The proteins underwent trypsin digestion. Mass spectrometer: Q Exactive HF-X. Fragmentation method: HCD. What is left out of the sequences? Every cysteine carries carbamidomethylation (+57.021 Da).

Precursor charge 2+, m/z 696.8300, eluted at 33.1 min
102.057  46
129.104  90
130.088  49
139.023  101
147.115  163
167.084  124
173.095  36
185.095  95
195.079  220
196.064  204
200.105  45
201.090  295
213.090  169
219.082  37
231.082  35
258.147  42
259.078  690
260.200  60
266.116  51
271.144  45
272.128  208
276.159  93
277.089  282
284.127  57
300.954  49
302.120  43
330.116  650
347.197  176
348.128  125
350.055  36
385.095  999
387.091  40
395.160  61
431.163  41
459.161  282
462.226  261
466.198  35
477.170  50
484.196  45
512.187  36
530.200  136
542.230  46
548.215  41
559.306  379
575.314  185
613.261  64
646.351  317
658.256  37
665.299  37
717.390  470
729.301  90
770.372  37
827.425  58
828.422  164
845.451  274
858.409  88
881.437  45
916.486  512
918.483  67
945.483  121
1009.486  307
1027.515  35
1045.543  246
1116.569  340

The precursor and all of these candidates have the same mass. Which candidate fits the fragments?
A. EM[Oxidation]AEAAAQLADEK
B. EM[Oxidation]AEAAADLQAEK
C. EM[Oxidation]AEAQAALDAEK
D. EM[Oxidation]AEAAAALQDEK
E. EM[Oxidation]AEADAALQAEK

C.

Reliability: high, 99%
Ion assignments:
147.115: y1
276.159: y2
347.197: y3
462.226: y4
575.314: y5
646.351: y6
717.390: y7
845.451: y8
916.486: y9
1116.569: y11
277.089: b2
348.128: b3
477.170: b4
548.215: b5
129.104: y1-18
130.088: y1-17
258.147: y2-18
828.422: y8-17
1027.515: y10-18
213.090: b2-64
259.078: b2-18
284.127: b3-64
330.116: b3-18
459.161: b4-18
530.200: b5-18
658.256: b6-18
729.301: b7-18
102.057: a1
173.095: internal-AE-28
200.105: internal-AQ
201.090: internal-AE
219.082: internal-M[Oxidation]A
271.144: internal-AQA
272.128: internal-AEA